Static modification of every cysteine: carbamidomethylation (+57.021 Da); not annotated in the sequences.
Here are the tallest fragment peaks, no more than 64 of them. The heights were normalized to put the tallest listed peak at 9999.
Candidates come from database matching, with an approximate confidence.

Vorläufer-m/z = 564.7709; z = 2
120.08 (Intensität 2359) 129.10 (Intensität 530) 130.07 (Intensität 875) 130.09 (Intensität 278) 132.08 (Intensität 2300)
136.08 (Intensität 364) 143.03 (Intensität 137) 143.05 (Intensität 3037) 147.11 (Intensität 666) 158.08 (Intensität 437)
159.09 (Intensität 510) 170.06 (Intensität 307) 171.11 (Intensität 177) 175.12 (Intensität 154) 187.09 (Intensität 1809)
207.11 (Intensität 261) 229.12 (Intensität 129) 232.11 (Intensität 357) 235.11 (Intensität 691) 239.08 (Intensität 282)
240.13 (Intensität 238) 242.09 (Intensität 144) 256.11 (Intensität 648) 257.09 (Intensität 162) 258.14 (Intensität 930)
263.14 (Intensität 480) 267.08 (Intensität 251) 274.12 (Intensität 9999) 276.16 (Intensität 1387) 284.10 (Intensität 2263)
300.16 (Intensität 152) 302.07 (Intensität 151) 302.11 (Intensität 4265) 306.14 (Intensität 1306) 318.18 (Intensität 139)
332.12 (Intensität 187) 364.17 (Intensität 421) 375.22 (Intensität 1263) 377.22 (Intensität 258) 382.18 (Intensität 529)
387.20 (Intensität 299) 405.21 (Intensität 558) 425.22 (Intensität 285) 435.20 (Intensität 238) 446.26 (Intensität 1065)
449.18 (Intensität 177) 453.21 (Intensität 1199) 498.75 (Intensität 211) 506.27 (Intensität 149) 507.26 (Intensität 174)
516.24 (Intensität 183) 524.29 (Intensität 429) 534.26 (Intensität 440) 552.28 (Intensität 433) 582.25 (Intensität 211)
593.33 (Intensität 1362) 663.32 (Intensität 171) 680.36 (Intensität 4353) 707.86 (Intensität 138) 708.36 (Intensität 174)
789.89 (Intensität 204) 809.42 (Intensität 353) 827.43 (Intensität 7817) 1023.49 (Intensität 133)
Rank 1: DWFSFAVEK
P(correct): 0.99
Alternatives: none in contention
Calculated monoisotopic mass: 1127.5288 Da
Precursor mass error: -1.3 ppm
Matched intensity: 74%
Neutral mass: 1127.527 Da
Order not shown by the fragments: none
Assignments: 274.12 -> a2 | 827.43 -> y7 | 680.36 -> y6 | 302.11 -> b2 | 120.08 -> immonium F | 284.10 -> b2-H2O | 276.16 -> y2 | 593.33 -> y5 | 306.14 -> int(SFA) | 375.22 -> y3 | 453.21 -> int(FSFA) | 446.26 -> y4 | 258.14 -> y2-H2O | 235.11 -> int(FS) | 147.11 -> y1 | 405.21 -> y7-H2O++ | 129.10 -> y1-H2O | 382.18 -> int(FSF) | 159.09 -> immonium W | 364.17 -> int(FSF-H2O) | 809.42 -> y7-H2O | 130.09 -> y1-NH3 | 207.11 -> int(FS-CO) | 498.75 -> y8-NH3++ | 171.11 -> int(AV) | 449.18 -> b3 | 507.26 -> y8++ | 300.16 -> int(AVE) | 318.18 -> int(FAV) | 229.12 -> int(VE)

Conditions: The study covers Lathyrus oleraceus and Aspergillus oryzae RIB40. Protease for the digest: trypsin. Measured on Orbitrap Exploris 480.